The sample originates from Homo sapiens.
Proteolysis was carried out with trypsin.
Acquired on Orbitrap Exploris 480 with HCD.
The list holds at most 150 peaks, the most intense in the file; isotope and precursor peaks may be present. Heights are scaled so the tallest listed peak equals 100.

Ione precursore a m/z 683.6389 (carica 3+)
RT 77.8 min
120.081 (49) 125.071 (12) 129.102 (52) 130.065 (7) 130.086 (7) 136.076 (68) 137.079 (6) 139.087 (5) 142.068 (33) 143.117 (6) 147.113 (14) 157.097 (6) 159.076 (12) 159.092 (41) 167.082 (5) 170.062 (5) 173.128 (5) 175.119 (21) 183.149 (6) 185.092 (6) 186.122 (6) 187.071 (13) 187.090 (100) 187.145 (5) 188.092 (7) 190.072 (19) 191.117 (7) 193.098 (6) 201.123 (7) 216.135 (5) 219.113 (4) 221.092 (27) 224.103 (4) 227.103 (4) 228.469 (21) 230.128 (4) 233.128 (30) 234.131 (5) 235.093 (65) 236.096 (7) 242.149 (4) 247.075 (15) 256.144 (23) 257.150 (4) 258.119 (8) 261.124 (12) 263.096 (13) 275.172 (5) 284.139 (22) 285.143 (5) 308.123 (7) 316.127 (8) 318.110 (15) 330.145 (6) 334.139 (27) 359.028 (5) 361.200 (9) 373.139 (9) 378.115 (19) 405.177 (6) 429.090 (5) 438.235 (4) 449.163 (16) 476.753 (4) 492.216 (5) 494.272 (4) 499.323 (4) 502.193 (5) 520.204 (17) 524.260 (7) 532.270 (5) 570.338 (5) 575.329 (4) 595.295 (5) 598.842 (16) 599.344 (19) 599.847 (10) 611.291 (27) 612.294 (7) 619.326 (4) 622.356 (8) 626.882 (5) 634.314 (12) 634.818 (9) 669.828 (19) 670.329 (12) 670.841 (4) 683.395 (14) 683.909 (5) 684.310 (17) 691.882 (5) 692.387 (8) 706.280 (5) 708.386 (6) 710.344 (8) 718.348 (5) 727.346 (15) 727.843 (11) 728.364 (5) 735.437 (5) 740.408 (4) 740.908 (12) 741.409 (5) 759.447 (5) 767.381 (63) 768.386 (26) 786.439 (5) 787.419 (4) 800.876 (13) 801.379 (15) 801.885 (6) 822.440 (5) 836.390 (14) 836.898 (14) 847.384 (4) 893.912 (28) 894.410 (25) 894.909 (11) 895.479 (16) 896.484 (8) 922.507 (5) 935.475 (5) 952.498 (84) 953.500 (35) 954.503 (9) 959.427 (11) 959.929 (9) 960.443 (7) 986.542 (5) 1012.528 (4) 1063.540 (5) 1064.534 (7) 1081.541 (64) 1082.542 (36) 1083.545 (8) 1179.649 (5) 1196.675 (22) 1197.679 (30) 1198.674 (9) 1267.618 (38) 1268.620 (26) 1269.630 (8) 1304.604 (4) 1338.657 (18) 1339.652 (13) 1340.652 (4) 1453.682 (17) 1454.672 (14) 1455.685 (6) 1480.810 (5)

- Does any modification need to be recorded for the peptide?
  No, nothing to report.

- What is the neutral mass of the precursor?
  2047.895 Da, which is the difference m/z − 1.00728 multiplied by 3.

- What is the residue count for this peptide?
  17 residues in total.

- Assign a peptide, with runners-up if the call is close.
  1) MMDAFDAWEGKGVSYWR (near certain, 99%)

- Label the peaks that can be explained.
    952.50 y8
  136.08 immonium Y
  235.09 a2
  1081.54 y9
  767.38 y6
  129.10 int. GV-CO
  120.08 immonium F
  159.09 immonium W
  1267.62 y10
  1082.54 y9 isotope
  953.50 y8 isotope
  893.91 y15^2+
  611.29 y4
  334.14 int. DAF
  1268.62 y10 isotope
  768.39 y6 isotope
  894.41 y15^2+ isotope
  175.12 y1
  669.83 y11^2+
  378.12 b3
  1338.66 y11
  1453.68 y12
  895.48 y7
  449.16 int. DAFD
  727.35 y12^2+
  801.38 y13^2+ isotope
  318.11 int. MDA
  247.08 int. MD
  836.90 y14^2+ isotope
  836.39 y14^2+
  1339.65 y11 isotope
  187.07 int. DA
  800.88 y13^2+
  634.31 y10^2+
  670.33 y11^2+ isotope
  159.08 int. DA-CO
  727.84 y12^2+ isotope
  894.91 y15^2+ 2nd isotope
  959.43 y16^2+
  959.93 y16^2+ isotope
  954.50 y8 2nd isotope
  361.20 y2
  634.82 y10^2+ isotope
  1083.55 y9 2nd isotope
  896.48 y7 isotope
  316.13 int. WE
  1269.63 y10 2nd isotope
  191.12 int. AF-CO
  236.10 a2 isotope
  612.29 y4 isotope
  524.26 y3
  137.08 immonium Y isotope
  186.12 int. GK
  801.89 y13^2+ 2nd isotope
  157.10 int. GV
  502.19 int. DAWE
  1063.54 y9-H2O
  935.48 y8-NH3
  532.27 y9-H2O^2+
  476.75 y8^2+
  219.11 int. AF
  1340.65 y11 2nd isotope
Likely interfering peptide: YGSPYPWPLNHILAYQK [z=3] - y1 147.11, b2 221.09, y2 275.17, b3 308.12, b4 405.18, y3 438.24, y5 622.36, y6 735.44, y8 986.54, y10 1196.68